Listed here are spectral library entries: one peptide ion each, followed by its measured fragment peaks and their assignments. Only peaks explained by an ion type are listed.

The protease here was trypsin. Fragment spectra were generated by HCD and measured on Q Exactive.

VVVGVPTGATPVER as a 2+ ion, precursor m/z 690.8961
129.102 ... 7 int(VG-CO)
157.097 ... 4 int(VG)
171.113 ... 5 int(PT-CO)
171.149 ... 28 a2
175.119 ... 8 y1
199.108 ... 4 int(PT)
199.144 ... 37 b2
256.165 ... 33 int(VVG)
298.212 ... 5 b3
327.167 ... 2 int(PTGA)
327.239 ... 19 a4
355.233 ... 49 b4
426.307 ... 7 a5
428.213 ... 2 int(PTGAT)
454.302 ... 3 b5
455.244 ... 1 y9-H2O++
464.248 ... 17 y9++
483.256 ... 3 y4-NH3
500.282 ... 6 y4
513.783 ... 1 y10++
601.330 ... 2 y5
672.366 ... 2 y6
729.387 ... 8 y7
830.435 ... 7 y8
909.477 ... 3 y9-H2O
927.488 ... 100 y9
1026.556 ... 2 y10
1083.579 ... 11 y11
1182.645 ... 5 y12
Est. probability: 99%

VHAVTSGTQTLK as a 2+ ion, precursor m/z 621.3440
86.097 ... 14 immonium L/I
101.071 ... 3 immonium Q
110.071 ... 46 immonium H
129.102 ... 17 y1-H2O
130.086 ... 8 y1-NH3
143.118 ... 2 int(AV-CO)
147.113 ... 14 y1
171.113 ... 2 int(AV)
181.108 ... 6 int(HA-CO)
187.144 ... 2 int(TL-CO)
201.123 ... 2 int(VT)
209.103 ... 20 int(HA)
209.139 ... 23 a2
212.103 ... 3 int(TQ-H2O)
215.139 ... 2 int(TL)
230.113 ... 2 int(TQ)
237.134 ... 100 b2
260.196 ... 5 y2
290.161 ... 8 b3-H2O
308.171 ... 50 b3
361.244 ... 7 y3
368.193 ... 2 b8-H2O++
379.244 ... 3 a4
407.239 ... 6 b4
472.275 ... 2 y4-NH3
489.303 ... 3 y4
562.805 ... 3 y11-H2O++
571.811 ... 21 y11++
590.351 ... 2 y5
647.371 ... 4 y6
734.404 ... 8 y7
817.442 ... 2 y8-H2O
835.450 ... 21 y8
881.449 ... 1 b9
916.507 ... 2 y9-H2O
934.519 ... 21 y9
964.486 ... 2 b10-H2O
987.547 ... 4 y10-H2O
1005.556 ... 41 y10
Est. probability: 99%

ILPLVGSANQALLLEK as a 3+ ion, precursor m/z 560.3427
129.102 ... 27 y1-H2O
130.086 ... 16 y1-NH3
147.113 ... 29 y1
199.180 ... 100 a2
227.175 ... 59 b2
258.144 ... 35 y2-H2O
276.155 ... 35 y2
298.212 ... 15 int(ALL)
310.212 ... 29 int(PLV)
324.228 ... 9 b3
367.233 ... 10 int(PLVG)
389.238 ... 46 y3
454.265 ... 20 int(PLVGS)
502.323 ... 46 y4
525.302 ... 13 int(PLVGSA)
615.407 ... 56 y5
686.444 ... 46 y6
797.477 ... 11 y7-NH3
814.503 ... 8 y7
928.546 ... 8 y8
1143.638 ... 17 y11
1242.701 ... 13 y12
Est. probability: 99%